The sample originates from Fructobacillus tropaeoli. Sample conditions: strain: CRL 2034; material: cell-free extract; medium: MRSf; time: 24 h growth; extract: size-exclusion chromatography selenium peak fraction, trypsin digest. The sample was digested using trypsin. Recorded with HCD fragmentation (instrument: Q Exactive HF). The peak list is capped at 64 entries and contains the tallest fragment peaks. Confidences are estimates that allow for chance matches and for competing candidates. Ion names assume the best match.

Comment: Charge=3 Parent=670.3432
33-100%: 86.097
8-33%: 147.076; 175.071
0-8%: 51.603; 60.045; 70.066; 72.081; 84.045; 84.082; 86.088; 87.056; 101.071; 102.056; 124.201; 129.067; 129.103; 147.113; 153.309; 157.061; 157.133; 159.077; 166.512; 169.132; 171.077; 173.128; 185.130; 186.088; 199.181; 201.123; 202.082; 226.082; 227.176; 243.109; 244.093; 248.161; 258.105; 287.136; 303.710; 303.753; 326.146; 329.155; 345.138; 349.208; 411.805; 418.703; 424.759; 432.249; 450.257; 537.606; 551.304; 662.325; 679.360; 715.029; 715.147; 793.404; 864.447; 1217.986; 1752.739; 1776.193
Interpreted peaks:
* 147.113 = y1
* 248.161 = y2
* 349.208 = y3
* 450.257 = y4
* 551.304 = y5
* 679.360 = y6
* 793.404 = y7
* 864.447 = y8
* 175.071 = b2
* 129.103 = y1-H2O
* 432.249 = y4-H2O
* 157.061 = b2-H2O
* 244.093 = b3-H2O
* 345.138 = b4-H2O
* 60.045 = a1
* 147.076 = a2
* 157.133 = int. LA-CO
* 159.077 = int. TG
* 173.128 = int. SL-CO
* 185.130 = int. LA
* 186.088 = int. GQ
* 199.181 = int. LL-CO
* 201.123 = int. SL
* 202.082 = int. NS
* 227.176 = int. LL
* 243.109 = int. NQ
* 287.136 = int. TGQ
* 84.045 = Q-NH3 immonium
* 84.082 = K-NH3 immonium
* 86.097 = L/I immonium
* 87.056 = N immonium
* 101.071 = Q immonium
Candidate: SSSTGQGLNSLLANQTTTTK
P(correct): 0.90
Could also be: nothing close
Chemical formula: C81H141N25O34
Monoisotopic mass: 2008.0073 Da
Precursor error: +0.2 ppm
Intensity explained: 81%
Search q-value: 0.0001
Source protein: ATP-dependent zinc metalloprotease FtsH (ftsH, A0ABN9YVI6)
Order taken from the database: S3-L12